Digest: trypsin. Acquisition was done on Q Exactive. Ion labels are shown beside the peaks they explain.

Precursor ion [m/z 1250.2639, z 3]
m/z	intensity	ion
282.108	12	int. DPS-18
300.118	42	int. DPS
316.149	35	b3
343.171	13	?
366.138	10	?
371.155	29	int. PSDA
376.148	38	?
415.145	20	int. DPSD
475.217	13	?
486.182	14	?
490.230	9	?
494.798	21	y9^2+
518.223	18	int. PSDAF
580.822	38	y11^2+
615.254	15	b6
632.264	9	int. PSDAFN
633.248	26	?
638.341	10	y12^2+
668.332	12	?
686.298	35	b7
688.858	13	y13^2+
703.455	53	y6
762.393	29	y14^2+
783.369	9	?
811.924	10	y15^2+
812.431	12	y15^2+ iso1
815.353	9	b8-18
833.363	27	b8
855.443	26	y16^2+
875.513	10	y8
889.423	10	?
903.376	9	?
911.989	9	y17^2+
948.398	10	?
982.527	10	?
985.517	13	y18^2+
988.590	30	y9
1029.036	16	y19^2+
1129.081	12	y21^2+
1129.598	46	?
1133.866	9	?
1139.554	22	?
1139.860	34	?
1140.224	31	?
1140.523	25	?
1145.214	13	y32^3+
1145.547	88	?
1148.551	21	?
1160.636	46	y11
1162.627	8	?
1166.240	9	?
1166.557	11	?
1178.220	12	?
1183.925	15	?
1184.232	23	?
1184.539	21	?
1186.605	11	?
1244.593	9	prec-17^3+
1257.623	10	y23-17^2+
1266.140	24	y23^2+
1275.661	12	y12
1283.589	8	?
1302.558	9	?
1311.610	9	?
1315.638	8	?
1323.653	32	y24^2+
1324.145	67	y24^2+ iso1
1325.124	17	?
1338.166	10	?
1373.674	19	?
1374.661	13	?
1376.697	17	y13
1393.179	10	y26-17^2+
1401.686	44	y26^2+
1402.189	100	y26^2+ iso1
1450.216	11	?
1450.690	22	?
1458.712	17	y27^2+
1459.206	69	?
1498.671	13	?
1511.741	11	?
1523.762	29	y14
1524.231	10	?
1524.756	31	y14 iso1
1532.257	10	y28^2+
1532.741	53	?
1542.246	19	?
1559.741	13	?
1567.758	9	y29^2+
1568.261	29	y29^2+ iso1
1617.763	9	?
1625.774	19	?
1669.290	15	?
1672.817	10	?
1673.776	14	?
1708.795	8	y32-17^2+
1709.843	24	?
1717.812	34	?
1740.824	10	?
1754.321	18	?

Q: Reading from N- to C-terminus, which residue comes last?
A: Lysine [K].

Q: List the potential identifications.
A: SLDPSDAFNGVDC(cam)NSLSFLSVFTDGDLGDSGKRKK (secure, 99%)